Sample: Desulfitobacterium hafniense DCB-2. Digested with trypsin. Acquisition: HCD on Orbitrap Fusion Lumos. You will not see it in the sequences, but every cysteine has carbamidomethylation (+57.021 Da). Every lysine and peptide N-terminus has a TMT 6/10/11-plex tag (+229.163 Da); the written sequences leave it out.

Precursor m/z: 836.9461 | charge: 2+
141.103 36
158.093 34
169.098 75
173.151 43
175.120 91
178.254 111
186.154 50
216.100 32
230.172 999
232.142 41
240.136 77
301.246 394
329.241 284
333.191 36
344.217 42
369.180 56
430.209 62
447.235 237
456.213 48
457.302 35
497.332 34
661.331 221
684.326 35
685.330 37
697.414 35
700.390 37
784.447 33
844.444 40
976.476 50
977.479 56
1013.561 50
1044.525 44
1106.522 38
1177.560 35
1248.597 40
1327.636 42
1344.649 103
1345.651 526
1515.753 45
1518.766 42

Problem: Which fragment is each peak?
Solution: 175.120 y1 +R, 232.142 y2 +G, 333.191 y3 +T, 447.235 y4 +N, 661.331 y6 +VD, 976.476 y9 +SID, 1344.649 y13, 329.241 b1 +V, 497.332 b3 +PA, 697.414 b5 +AE, 784.447 b6 +S, 158.093 y1-NH3, 430.209 y4-NH3, 301.246 a1, 240.136 internal-PAA, 369.180 internal-PAAE, 456.213 internal-PAAES, 230.172 cleaved tag, 977.479 y9 isotope

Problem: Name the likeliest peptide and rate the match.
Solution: {"VPAAESIDVDNTGR": "high"}

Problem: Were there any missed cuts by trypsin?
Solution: Missed sites: 0.

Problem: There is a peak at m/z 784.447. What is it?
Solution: The ion b6 accounts for m/z 784.447: the first 6 residues (VPAAES), charge 1+.